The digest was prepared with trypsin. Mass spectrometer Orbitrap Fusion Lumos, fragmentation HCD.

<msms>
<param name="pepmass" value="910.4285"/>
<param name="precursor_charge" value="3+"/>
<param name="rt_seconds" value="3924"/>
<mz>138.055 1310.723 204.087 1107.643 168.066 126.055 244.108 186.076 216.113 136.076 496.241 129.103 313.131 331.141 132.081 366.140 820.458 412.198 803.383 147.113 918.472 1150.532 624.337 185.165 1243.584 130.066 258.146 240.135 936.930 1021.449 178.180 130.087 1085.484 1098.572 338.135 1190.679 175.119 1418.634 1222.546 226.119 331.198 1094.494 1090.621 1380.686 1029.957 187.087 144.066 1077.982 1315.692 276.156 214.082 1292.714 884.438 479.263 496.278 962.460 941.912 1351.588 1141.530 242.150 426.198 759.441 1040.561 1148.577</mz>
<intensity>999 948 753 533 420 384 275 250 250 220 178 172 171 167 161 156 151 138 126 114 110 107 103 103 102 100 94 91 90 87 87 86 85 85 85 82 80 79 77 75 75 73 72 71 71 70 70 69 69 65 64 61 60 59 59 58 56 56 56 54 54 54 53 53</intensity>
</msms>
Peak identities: [(147.113, "y1+"), (276.156, "y2+"), (496.241, "y4+"), (624.337, "y5+"), (820.458, "y7+"), (1418.634, "y12+"), (936.930, "y15++"), (1029.957, "y17++"), (1150.532, "y19++"), (1243.584, "y21++"), (244.108, "b2+"), (331.141, "b3+"), (1148.577, "b10+"), (129.103, "y1-H2O+"), (130.087, "y1-NH3+"), (258.146, "y2-H2O+"), (1021.449, "y17-NH3++"), (1085.484, "y18-NH3++"), (1141.530, "y19-H2O++"), (313.131, "b3-H2O+"), (412.198, "b4-H2O+"), (216.113, "a2+"), (136.076, "imm Y")]
Peptide call: GWSVLQADKYYPNEGYPVKGYEK and a calcium ion in place of two protons (+37.947 Da), position not fixed by the fragments (90%)
Measured neutral mass: 2728.264 Da